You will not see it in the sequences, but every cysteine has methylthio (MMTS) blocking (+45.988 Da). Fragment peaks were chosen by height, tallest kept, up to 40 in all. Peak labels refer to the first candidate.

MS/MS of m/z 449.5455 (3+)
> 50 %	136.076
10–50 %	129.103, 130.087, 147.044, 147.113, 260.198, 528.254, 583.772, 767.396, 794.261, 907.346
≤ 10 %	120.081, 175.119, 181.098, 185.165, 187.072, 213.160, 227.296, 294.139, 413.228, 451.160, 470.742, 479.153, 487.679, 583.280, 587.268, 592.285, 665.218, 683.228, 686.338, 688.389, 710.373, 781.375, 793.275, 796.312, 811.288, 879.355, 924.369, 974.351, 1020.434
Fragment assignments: y1-H2O (129.103), y1-NH3 (130.087), imm. Y (136.076), y1 (147.113), internal GE (187.072), y2 (260.198), y7^2 (413.228), y8^2 (470.742), b8^2 (487.679), y9^2 (528.254), y10-H2O^2 (583.280), y10-NH3^2 (583.772), y10^2 (592.285), y6 (688.389), b8 (974.351)
Sequence: YQDDHGEEILK
Probability correct: 99%
Mods: none
Elemental formula: C58H87N15O22
Calculated monoisotopic mass: 1345.6150 Da
Matched intensity: 64%
Backbone bonds with an ion: 8 of 10
Residues the ladder does not order: G6-E8

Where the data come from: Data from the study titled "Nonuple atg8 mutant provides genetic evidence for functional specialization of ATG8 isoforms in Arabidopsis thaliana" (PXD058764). organism=Arabidopsis thaliana. Sample conditions: strain: Col-0; material: seedlings, 7-day-old; extract: streptavidin pull-down of biotinylated proteins, on-bead trypsin digest. Proteins were subjected to digestion with trypsin. Instrument used: Orbitrap Exploris 480. Fragmentation used: HCD.